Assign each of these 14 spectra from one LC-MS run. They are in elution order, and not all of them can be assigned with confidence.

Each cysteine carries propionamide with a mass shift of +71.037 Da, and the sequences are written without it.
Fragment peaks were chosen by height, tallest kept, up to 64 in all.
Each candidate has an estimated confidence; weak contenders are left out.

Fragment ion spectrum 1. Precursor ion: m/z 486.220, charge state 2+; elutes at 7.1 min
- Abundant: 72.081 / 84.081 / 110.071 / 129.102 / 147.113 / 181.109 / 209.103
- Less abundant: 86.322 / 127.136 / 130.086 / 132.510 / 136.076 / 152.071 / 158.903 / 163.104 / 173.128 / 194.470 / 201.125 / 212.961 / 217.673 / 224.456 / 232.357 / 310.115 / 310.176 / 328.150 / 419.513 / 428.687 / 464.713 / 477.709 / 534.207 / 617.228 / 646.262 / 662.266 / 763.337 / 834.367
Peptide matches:
1. HAH[Oxidation]GDQYK - likely
Interpreted peaks: imm. K-NH3 84.081, imm. H 110.071, y1-H2O 129.102, y1-NH3 130.086, imm. Y 136.076, y1 147.113, a2 181.109, b2 209.103, y2 310.176, prec-NH3++ 477.709, b5 534.207, b6 662.266, y6 763.337, y7 834.367

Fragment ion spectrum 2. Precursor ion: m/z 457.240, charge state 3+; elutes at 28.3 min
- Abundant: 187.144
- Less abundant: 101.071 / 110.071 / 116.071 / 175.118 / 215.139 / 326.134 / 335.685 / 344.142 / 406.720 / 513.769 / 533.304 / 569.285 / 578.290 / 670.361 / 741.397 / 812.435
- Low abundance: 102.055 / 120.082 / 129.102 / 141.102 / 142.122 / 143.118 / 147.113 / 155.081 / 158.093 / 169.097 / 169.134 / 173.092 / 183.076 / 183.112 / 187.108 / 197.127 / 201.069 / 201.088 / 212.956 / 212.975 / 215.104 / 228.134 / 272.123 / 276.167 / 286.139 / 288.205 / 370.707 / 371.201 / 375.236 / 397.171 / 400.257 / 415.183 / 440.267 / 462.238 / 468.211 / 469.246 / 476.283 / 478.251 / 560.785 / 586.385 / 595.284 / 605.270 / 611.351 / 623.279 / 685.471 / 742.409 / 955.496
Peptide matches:
1. TIEAE[Methyl]AAHGTVTR - very likely
Interpreted peaks: imm. E 102.055, imm. H 110.071, y1-NH3 158.093, internal EA-CO 173.092, y1 175.118, internal EA-H2O 183.076, internal AE[Methyl]-CO 187.108, a2 187.144, b2-H2O 197.127, internal EA 201.088, internal AE[Methyl] 215.104, b2 215.139, y2 276.167, internal AE[Methyl]A 286.139, internal EAE[Methyl]-H2O 326.134, y6++ 335.685, internal EAE[Methyl] 344.142, y7++ 371.201, y3 375.236, y8++ 406.720, internal EAE[Methyl]A 415.183, y9-H2O++ 469.246, y4 476.283, y9++ 478.251, y10++ 513.769, y5 533.304, y11-H2O++ 569.285, y11++ 578.290, y6 670.361, y7 741.397, y8 812.435, y9 955.496

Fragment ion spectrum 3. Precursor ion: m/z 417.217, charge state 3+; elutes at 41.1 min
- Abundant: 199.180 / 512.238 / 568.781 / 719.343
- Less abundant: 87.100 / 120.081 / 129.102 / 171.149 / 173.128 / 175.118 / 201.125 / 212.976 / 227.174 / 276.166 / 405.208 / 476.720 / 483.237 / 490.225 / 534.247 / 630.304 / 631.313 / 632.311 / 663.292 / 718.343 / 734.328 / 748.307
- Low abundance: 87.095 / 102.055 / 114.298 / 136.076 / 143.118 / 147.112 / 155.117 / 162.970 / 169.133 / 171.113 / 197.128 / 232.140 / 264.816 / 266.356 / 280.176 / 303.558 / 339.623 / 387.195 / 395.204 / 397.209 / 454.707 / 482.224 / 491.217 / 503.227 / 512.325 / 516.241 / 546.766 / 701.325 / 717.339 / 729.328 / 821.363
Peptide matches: not identified

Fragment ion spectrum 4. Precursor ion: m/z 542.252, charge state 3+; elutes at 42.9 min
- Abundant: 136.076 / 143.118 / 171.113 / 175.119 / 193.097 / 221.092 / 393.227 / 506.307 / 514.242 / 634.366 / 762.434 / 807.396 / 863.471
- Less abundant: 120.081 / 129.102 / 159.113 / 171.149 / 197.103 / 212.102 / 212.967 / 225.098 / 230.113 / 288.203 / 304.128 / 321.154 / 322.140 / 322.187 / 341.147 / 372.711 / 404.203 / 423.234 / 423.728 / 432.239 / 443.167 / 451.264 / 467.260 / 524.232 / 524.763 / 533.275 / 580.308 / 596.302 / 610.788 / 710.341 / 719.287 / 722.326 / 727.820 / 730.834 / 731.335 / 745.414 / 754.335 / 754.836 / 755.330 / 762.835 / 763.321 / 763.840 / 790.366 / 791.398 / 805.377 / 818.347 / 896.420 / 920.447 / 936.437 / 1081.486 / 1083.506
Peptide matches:
1. VAM[Oxidation]SHFEP[Oxidation]NEYIR - toss-up
Interpreted peaks: imm. F 120.081, imm. Y 136.076, a2 143.118, b2 171.113, y1 175.119, y2 288.203, y6++ 404.203, internal AM[Oxidation]SH 443.167, y3 451.264, b5-H2O 524.232, y4 580.308, y9++ 610.788, y11++ 727.820, y12-H2O++ 754.335, y12-H2O++ M+1 754.836, y6-NH3 790.366, y6 807.396, b7 818.347, y7 936.437, y8 1083.506

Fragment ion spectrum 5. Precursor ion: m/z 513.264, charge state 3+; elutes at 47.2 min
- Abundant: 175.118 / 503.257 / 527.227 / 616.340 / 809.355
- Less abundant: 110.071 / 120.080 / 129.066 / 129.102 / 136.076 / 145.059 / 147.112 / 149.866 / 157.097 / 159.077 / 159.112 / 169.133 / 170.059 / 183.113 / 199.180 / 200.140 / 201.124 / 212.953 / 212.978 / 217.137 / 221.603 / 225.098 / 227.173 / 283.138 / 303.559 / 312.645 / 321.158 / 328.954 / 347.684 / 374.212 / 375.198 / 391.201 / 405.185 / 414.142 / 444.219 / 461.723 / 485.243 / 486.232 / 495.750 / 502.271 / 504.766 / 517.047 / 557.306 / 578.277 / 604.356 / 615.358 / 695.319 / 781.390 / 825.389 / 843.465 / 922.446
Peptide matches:
1. HEM[Oxidation]LPANLIQAQ[Deamidated]R - likely
2. HEM[Oxidation]LPANLIQ[Deamidated]AQR - long shot
The site of the modification is ambiguous.
Interpreted peaks, taking the likeliest candidate: imm. H 110.071, y1 175.118, internal LI-CO 199.180, internal LI 227.173, internal PAN 283.138, b5++ 312.645, y3 375.198, b7++ 405.185, b3 414.142, b8++ 461.723, y4-H2O 485.243, y4-NH3 486.232, y4 503.257, b4 527.227, y5 616.340, b6 695.319, b7 809.355, y7 843.465, b8 922.446

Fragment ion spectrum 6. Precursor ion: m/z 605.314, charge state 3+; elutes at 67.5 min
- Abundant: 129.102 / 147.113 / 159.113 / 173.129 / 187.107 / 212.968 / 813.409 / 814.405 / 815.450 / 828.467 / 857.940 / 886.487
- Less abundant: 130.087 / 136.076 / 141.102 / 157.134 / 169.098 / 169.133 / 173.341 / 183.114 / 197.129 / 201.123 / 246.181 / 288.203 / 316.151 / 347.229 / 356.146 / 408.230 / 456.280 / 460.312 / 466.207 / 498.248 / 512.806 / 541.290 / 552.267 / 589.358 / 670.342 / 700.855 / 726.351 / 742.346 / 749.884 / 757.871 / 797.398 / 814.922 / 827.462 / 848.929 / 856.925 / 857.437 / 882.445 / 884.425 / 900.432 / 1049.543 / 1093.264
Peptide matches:
1. VSLDVNH[Oxidation]FAPEELTVK - toss-up
Interpreted peaks: y1-H2O 129.102, y1-NH3 130.087, y1 147.113, a2 159.113, b2-H2O 169.098, internal SL-CO 173.129, internal SL-H2O 183.114, b2 187.107, internal SL 201.123, y2 246.181, internal SLD 316.151, y3 347.229, internal PEE 356.146, y7++ 408.230, y4 460.312, y5 589.358, y13++ 757.871, y7 815.450, y15-H2O++ 848.929, y15++ 857.940, y8 886.487

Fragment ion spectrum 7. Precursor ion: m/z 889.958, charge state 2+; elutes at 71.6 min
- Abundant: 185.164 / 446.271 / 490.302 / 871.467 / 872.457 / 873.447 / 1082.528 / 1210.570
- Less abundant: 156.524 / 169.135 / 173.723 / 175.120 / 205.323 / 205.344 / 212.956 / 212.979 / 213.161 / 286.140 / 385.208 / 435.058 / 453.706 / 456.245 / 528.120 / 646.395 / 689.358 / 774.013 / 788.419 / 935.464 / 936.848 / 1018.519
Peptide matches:
1. IVGDLAQFM[Oxidation]VQN[Deamidated]GLTR - near certain
Interpreted peaks: y1 175.120, a2 185.164, b2 213.161, internal GDL 286.140, b4 385.208, y4 446.271, y6 689.358, y7 788.419, y8-CH4SO 871.467, y8 935.464, y9 1082.528, y10 1210.570

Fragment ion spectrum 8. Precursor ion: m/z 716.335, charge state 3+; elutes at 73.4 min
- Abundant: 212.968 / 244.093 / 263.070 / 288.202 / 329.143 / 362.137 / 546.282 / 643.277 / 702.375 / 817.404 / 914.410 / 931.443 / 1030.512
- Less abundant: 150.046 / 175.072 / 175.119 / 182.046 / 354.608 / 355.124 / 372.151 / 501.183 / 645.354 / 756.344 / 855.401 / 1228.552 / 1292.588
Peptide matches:
1. DQQEAALVDM[Oxidation]VNDGVE[Methyl]DLR - likely
2. DQQEAALVDM[Oxidation]VNDGVED[Methyl]LR - long shot
The site of the modification is ambiguous.
Interpreted peaks, taking the likeliest candidate: y1 175.119, b2 244.093, internal DM[Oxidation] 263.070, y2 288.202, internal QEA 329.143, b3-NH3 355.124, internal VDM[Oxidation] 362.137, b3 372.151, y4 546.282, y5 645.354, y6 702.375, b7 756.344, y7 817.404, y8-NH3 914.410, y8 931.443, y9 1030.512, y11 1292.588

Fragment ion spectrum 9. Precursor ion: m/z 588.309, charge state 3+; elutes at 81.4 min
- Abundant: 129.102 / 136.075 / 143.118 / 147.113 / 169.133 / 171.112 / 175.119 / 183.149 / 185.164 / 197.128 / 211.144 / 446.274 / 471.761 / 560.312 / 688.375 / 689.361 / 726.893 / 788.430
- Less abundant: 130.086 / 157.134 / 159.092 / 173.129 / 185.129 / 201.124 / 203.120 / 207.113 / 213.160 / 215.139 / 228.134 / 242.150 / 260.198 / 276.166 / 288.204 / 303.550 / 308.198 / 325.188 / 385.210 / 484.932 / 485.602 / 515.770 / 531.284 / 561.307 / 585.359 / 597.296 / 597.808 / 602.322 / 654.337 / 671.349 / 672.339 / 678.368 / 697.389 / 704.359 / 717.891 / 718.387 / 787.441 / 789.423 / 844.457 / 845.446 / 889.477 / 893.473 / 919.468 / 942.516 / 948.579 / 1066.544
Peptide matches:
1. IVGDLAQFMVQN[Deamidated]GLTR - likely
2. IVGDLAQFMVQ[Deamidated]NGLTR - long shot
The site of the modification is ambiguous.
Interpreted peaks, taking the likeliest candidate: y1 175.119, a2 185.164, b2 213.160, y2 276.166, b4 385.210, y4 446.274, y5 561.307, y10++ 597.808, y6-H2O 671.349, y6-NH3 672.339, y6 689.361, b7 697.389, y7 788.430, b8 844.457, y8 919.468, y9 1066.544

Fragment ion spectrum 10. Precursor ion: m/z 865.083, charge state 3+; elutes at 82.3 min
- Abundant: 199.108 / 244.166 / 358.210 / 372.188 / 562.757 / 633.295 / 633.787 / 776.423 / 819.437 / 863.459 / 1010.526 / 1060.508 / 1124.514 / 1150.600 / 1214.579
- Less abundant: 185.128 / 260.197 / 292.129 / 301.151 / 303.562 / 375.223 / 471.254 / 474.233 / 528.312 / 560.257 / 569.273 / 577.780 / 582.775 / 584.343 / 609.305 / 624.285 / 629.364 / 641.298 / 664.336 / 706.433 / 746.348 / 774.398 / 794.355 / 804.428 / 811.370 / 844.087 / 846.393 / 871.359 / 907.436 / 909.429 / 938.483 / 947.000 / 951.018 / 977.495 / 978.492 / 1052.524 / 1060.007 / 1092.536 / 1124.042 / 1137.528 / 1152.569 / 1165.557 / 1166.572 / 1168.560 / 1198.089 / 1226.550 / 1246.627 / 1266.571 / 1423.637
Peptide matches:
1. TPGTWNHITEQ[Deamidated]IGM[Oxidation]FSFTGLNPK - near certain
Interpreted peaks: b2 199.108, y2 244.166, y3 358.210, y5 528.312, b10-H2O++ 560.257, b10++ 569.273, y6 629.364, b11++ 633.787, y12++ 664.336, y7 776.423, b7 794.355, y8 863.459, b8 907.436, y9 1010.526, b10 1137.528, y21++ 1198.089, y11 1214.579, b11 1266.571

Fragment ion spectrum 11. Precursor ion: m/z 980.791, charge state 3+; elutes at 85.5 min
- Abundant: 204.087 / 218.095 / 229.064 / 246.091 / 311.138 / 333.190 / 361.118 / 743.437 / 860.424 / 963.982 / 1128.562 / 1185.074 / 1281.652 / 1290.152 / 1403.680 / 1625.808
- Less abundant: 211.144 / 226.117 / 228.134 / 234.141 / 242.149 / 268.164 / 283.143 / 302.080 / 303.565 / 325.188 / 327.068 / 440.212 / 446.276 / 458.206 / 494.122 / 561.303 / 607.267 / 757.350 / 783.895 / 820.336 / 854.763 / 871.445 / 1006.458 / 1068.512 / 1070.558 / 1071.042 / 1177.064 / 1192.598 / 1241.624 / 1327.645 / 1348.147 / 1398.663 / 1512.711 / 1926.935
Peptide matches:
1. NMDPLNDNVTSLLNASSDKFMADLWK via the M+1 peak - toss-up
2. NMDPLNDN[Deamidated]VTSLLNASSDKFMADLWK - long shot
The extra dalton could be deamidation or an isotope peak.
Interpreted peaks, taking the likeliest candidate: internal PL 211.144, a2 218.095, internal LN 228.134, b2-NH3 229.064, b2 246.091, internal PLN 325.188, y2 333.190, b3 361.118, internal DPLN 440.212, y3 446.276, y4 561.303, y17++ 963.982, b19-H2O++ 1006.458, y19++ 1070.558, y21++ 1185.074, y22++ 1241.624, y23-NH3++ 1281.652, y23++ 1290.152, y11 1327.645, y12 1398.663, y13 1512.711, y14 1625.808, y17 1926.935

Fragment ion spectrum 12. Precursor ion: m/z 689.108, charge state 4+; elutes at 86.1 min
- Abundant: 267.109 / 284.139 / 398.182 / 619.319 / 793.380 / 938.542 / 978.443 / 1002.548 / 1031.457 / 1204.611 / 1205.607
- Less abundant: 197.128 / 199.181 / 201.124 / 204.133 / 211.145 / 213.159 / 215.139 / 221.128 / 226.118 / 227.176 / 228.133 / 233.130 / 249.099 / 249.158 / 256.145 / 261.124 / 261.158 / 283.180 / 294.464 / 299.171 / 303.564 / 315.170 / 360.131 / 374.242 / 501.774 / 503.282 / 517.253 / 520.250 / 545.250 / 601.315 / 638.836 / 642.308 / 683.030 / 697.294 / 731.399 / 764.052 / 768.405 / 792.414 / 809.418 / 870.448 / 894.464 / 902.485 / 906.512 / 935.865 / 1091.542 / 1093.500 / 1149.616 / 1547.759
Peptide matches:
1. HEPVGVCGQIIPWNFPLLM[Oxidation]QAWK via the M+3 peak - likely
Interpreted peaks: b2-H2O 249.099, b2 267.109, internal GQI 299.171, internal CGQ 360.131, internal PWN 398.182, y8++ 501.774, b5 520.250, internal PWNF 545.250, b6-H2O 601.315, b6 619.319, internal PWNFP 642.308, y6 792.414, b7 793.380, y8-CH4SO 938.542, b9 978.443, y8 1002.548, b10 1091.542, y9 1149.616, b11 1204.611, b11 M+1 1205.607

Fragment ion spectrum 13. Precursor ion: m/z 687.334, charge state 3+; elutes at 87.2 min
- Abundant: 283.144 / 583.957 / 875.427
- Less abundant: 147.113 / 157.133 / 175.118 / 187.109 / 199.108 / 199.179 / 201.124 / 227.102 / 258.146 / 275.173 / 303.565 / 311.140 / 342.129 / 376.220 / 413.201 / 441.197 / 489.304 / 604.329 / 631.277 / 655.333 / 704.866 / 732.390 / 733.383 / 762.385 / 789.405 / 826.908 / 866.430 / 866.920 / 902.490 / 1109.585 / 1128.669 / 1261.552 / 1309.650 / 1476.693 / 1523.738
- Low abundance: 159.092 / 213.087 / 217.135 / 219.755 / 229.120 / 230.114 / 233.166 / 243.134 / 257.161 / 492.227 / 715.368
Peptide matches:
1. FYPEDVAEELIQDITQK plus a sodium ion in place of a proton (+21.982 Da), site not determined - very likely
Interpreted peaks: y1 147.113, internal PE-CO 199.108, internal DI-CO 201.124, internal PE 227.102, internal DI 229.120, internal TQ 230.114, y2-H2O 257.161, y2-NH3 258.146, y2 275.173, a2 283.144, b2 311.140, internal PED 342.129, y3 376.220, internal PEDV 441.197, y4 489.304, y15+++ 583.957, y5 604.329, y11++ 655.333, y12++ 704.866, y6-NH3 715.368, y6 732.390, y13++ 762.385, y14++ 826.908, y15-H2O++ 866.430, y15-NH3++ 866.920, y15++ 875.427, y9 1109.585, y11 1309.650

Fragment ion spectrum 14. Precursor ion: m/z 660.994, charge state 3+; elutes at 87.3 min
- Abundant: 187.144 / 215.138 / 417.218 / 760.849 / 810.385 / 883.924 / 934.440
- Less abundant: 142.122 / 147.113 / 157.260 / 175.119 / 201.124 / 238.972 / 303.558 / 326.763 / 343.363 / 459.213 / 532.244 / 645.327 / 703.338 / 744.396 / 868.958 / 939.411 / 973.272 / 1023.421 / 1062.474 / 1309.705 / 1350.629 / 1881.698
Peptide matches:
1. LTFVDFLTYDVLDQNR and a sodium ion in place of a proton (+21.982 Da), position not fixed by the fragments - very likely
Interpreted peaks: y1 175.119, a2 187.144, b2 215.138, y3 417.218, y4 532.244, y5 645.327, y11++ 703.338, y6 744.396, y12++ 760.849, y13++ 810.385, y14++ 883.924, y15++ 934.440

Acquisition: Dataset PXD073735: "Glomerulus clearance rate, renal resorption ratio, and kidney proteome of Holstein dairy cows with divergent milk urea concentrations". Sample organism: Bos taurus. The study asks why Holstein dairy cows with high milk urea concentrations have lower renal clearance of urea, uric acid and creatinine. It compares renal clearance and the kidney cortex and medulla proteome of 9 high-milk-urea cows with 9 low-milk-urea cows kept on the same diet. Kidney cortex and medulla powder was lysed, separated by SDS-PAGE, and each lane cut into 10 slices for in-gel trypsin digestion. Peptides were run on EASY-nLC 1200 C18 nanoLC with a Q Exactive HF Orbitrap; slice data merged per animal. The sample: strain: German Holstein; material: kidney cortex and medulla; medium: total mixed ration, 15% crude protein. Proteolysis: trypsin. MS instrument: Q Exactive HF.